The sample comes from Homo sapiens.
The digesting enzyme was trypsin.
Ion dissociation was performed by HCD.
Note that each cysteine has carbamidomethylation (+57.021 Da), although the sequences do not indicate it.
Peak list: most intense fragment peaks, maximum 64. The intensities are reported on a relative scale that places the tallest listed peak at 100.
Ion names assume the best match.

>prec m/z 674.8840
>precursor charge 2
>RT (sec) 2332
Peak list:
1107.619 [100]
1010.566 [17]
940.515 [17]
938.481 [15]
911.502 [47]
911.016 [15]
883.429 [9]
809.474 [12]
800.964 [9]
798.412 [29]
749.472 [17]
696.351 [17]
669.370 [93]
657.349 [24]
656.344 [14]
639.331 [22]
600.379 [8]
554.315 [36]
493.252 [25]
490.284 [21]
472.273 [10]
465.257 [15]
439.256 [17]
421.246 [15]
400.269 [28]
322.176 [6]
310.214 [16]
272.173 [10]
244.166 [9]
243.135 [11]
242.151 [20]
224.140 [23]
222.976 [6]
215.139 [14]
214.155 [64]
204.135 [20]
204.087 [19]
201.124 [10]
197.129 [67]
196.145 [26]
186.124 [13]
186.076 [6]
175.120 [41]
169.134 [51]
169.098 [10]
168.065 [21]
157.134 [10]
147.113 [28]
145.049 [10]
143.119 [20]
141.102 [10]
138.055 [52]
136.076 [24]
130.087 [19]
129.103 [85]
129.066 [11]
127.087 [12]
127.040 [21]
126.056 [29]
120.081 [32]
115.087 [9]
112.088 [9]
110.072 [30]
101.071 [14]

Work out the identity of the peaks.
- y1, 175.120
- y2, 272.173
- y3, 400.269
- y6, 669.370
- y7, 798.412
- y8, 911.502
- y9, 1010.566
- y10, 1107.619
- y10 2+, 554.315
- b2, 242.151
- b2-H2O, 224.140
- b3-NH3, 322.176
- b4-NH3, 421.246
- a1, 101.071
- a2, 214.155
- int LPV, 310.214
- int PVLE, 439.256
- Imm-R-NH3, 112.088

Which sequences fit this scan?
QLPVLEPGDKPR
Match confidence: high
Close rivals: n/a

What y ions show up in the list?
y1, y2, y3, y6, y7, y8, y9 and y10.

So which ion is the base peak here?
m/z 1107.619 = y10; the last 10 residues (PVLEPGDKPR), charge 1+.

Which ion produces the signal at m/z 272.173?
The m/z 272.173 peak is y2, meaning the last 2 residues (PR), charge 1+.